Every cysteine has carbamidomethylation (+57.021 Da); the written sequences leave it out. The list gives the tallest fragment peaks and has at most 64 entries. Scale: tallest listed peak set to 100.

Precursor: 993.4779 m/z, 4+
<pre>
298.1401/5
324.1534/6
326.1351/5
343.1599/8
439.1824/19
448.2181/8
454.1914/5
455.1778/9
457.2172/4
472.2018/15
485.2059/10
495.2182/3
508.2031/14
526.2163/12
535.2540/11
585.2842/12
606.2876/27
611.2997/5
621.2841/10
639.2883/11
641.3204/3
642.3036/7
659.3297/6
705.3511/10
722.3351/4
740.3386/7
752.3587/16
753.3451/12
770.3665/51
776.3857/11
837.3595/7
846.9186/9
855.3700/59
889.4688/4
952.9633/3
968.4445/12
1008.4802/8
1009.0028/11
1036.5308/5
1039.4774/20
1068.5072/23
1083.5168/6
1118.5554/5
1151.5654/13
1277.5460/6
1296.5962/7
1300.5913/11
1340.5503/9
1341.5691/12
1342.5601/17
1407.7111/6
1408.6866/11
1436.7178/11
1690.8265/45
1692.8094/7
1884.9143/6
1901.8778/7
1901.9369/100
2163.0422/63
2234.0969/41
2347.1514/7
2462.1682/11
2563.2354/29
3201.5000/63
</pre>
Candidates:
* QDVELGQPPEDSITDLAFNPNPADQKDFLAVASWDK | confident, 99%
PTMs: none
Calculated monoisotopic mass: 3969.8909 Da
Precursor mass error: -2.1 ppm
Intensity explained: 65%
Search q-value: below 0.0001
Organism: Sordaria macrospora
Measured neutral mass: 3969.882 Da
Peak assignments:
| m/z | ion |
|---|---|
| 324.1534 | int(PPE) |
| 326.1351 | b3-NH3+ |
| 343.1599 | b3+ |
| 439.1824 | int(PPED) |
| 448.2181 | y3+ |
| 454.1914 | b4-H2O+ |
| 455.1778 | b4-NH3+ |
| 472.2018 | b4+ |
| 495.2182 | int(PNPAD) |
| 535.2540 | y4+ |
| 585.2842 | b5+ |
| 606.2876 | y5+ |
| 642.3036 | b6+ |
| 705.3511 | y6+ |
| 752.3587 | b7-H2O+ |
| 753.3451 | b7-NH3+ |
| 770.3665 | b7+ |
| 776.3857 | y7+ |
| 889.4688 | y8+ |
| 1008.4802 | y18++ |
| 1036.5308 | y9+ |
| 1151.5654 | y10+ |
| 1277.5460 | b12-H2O+ |
| 1407.7111 | y12+ |
| 1690.8265 | y15+ |
| 1884.9143 | y17-NH3+ |
| 1901.9369 | y17+ |
| 2163.0422 | y19+ |
| 2234.0969 | y20+ |
| 2347.1514 | y21+ |
| 2462.1682 | y22+ |
| 2563.2354 | y23+ |
| 3201.5000 | y29+ |

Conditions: The biological material was derived from Sordaria macrospora. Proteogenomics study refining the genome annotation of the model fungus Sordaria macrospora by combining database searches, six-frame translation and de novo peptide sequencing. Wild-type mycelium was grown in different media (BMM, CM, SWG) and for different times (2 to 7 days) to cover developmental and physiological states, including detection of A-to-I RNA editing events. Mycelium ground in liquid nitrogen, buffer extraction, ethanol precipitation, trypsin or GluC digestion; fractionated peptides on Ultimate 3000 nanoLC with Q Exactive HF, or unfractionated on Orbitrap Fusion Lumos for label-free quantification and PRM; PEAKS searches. Enzymatic digestion was performed using trypsin.